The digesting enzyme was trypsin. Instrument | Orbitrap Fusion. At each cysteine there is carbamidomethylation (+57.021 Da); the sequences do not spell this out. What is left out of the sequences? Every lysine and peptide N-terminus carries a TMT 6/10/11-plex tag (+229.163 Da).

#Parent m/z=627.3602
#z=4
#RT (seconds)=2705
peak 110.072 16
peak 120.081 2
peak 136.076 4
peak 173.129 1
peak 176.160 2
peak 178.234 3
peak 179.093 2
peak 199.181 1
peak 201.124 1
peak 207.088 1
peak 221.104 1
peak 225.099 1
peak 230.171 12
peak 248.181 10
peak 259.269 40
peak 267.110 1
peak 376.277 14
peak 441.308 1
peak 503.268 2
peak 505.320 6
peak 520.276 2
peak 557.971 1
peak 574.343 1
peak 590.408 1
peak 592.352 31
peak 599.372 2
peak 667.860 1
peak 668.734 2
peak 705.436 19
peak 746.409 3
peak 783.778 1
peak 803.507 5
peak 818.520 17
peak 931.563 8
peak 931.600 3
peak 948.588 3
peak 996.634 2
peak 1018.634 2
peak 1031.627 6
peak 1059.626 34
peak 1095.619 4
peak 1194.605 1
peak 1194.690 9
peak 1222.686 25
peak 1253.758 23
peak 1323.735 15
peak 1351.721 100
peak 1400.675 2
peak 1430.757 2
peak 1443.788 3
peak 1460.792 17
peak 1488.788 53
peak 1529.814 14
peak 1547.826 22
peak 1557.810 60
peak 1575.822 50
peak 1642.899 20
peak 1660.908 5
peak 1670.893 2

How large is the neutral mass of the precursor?
2505.412 Da, where the mass equals 4 times (m/z − 1.00728).

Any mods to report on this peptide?
No, none.

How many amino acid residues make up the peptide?
The peptide has 15 residues.

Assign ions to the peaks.
b7 = 1351.721, b9-H2O = 1557.810, b8 = 1488.788, b9 = 1575.822, b5 = 1059.626, y3 = 592.352, b6 = 1222.686, a9 = 1547.826, y4 = 705.436, y5 = 818.520, a8 = 1460.792, immonium H = 110.072, a7 = 1323.735, y1 = 376.277, intact tag = 230.171, a6 = 1194.690, b4 = 931.563, y2 = 505.320, a5 = 1031.627, b3 = 803.507, immonium Y = 136.076, y6 = 931.600, b10-H2O = 1670.893, y7 = 1018.634, y3-H2O = 574.343, int. HS = 225.099, b7-NH3++ = 667.860, int. HS-H2O = 207.088, int. SI-CO = 173.129, int. EH = 267.110, int. SI = 201.124

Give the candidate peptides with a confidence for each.
1. KSEQQYEHSILISEK, 0.99

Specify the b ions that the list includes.
b3, b4, b5, b6, b7, b8 and b9.

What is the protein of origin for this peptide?
Immunity protein YwqK (ywqK, P96723), residues 103 to 117.

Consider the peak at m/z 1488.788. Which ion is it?
At m/z 1488.788 the ion is b8, which denotes the first 8 residues (KSEQQYEH), charge 1+.